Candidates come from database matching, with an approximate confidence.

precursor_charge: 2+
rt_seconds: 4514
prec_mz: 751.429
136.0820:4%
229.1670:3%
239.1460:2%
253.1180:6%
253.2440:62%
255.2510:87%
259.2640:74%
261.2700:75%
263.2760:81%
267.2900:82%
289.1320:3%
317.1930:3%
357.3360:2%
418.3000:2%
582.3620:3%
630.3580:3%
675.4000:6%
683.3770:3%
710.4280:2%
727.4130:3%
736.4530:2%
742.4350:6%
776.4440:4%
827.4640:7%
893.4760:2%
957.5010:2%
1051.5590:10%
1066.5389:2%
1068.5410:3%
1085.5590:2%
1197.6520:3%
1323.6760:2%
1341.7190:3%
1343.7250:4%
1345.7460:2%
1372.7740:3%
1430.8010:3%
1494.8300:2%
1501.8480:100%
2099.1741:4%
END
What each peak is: y2 +MK[TMTpro] (582.3620), y5 +TSG (827.4640), b1 +[TMTpro]-L (418.3000), b3 +QE (675.4000), b4 +T (776.4440), parent-H2O 2+ (742.4350)
Best candidate: [TMTpro]-LQETSGMK[TMTpro] (confidence 0.90)
Monoisotopic mass: 1500.8467 Da
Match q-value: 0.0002
Observed mass: 1500.843 Da

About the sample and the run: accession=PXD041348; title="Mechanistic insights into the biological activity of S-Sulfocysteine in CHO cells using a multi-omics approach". Source species: Cricetulus griseus. Experimental condition: run type: fraction series; strain: CHO-K1 GS; material: cells; extract: tryptic peptides, high pH reversed-phase fraction; fraction: fraction 3. Peptides were produced with trypsin as the protease. Measured on timsTOF Pro.